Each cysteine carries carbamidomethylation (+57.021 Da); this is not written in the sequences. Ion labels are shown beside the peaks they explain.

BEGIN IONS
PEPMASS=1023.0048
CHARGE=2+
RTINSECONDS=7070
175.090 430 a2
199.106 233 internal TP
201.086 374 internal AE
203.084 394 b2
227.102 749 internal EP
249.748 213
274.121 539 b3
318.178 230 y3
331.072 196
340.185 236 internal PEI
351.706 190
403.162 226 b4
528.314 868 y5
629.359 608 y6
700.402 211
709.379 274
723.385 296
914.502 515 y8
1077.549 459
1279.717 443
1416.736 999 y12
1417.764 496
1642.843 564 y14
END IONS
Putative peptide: AMAEPEPEIYWVTPIGNK
Posterior probability: 90%
Formula: C94H141N21O28S
Calculated monoisotopic mass: 2043.9976 Da
Error: -1.2 ppm
Intensity explained: 71%
Backbone bonds with an ion: 8 of 17
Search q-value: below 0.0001
From protein: Leucine-rich repeat neuronal protein 1 (LRRN1, Q6UXK5)
Taxon: Homo sapiens
Measured neutral mass: 2043.995 Da
Residues the ladder does not order: A1-M2, P5-E6, P7-Y10, W11-V12, P14-I15, G16-K18

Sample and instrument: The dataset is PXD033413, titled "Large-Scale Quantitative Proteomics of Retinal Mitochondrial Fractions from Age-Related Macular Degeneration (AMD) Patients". This one is from Homo sapiens. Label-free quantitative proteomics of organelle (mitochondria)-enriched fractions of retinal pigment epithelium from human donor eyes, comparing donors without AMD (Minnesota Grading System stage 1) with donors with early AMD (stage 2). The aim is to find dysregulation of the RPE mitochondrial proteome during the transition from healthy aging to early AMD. Conditions of this sample: material: retinal pigment epithelium, organelle-enriched fraction; clinical group: no AMD (Minnesota Grading System stage 1). The protease here was trypsin. The spectra were recorded on Orbitrap Fusion Lumos.